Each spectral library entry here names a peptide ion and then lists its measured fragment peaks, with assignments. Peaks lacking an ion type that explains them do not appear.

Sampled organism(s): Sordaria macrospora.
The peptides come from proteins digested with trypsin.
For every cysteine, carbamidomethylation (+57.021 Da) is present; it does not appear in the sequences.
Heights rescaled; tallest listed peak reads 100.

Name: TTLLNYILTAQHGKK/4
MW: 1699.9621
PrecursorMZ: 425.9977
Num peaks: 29
129.102 15 y1-H2O
130.086 21 y1-NH3
136.076 81 immonium Y
147.112 13 y1
175.106 9 a2
185.092 9 b2-H2O
187.144 26 internal-TL-CO
197.129 8 internal-TL-H2O
199.180 21 internal-LL-CO
203.102 10 b2
215.139 18 internal-TL
227.174 10 internal-LL
298.176 27 b3-H2O
316.186 13 b3
323.182 13 internal-HGK
332.229 13 y3
391.197 9 internal-LNY
429.270 8 b4
442.263 18 internal-TLLN
469.288 22 y4
543.312 13 b5
580.323 12 y5-NH3
597.342 11 y5
668.383 63 y6
706.373 17 b6
751.419 11 y7-H2O
769.431 100 y7
882.512 80 y8
995.589 7 y9
Match probability: 0.99

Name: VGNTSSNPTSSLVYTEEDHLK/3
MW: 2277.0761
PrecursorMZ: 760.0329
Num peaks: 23
157.095 6 b2
216.098 4 internal-NT
251.150 4 internal-HL
271.139 11 b3
397.256 15 y3
512.281 8 y4
585.325 8 internal-PTSSLV
641.323 10 y5
643.268 9 b7-NH3
660.294 5 b7
770.365 23 y6
871.415 67 y7
1014.445 10 b11-H2O
1015.443 14 b11-NH3
1034.479 100 y8
1115.520 4 y9-H2O
1133.541 56 y9
1246.632 6 y10
1333.658 5 y11
1420.673 8 y12
1421.666 11 y12 isotope
1618.787 15 y14
1619.802 16 y14 isotope
Match probability: 0.99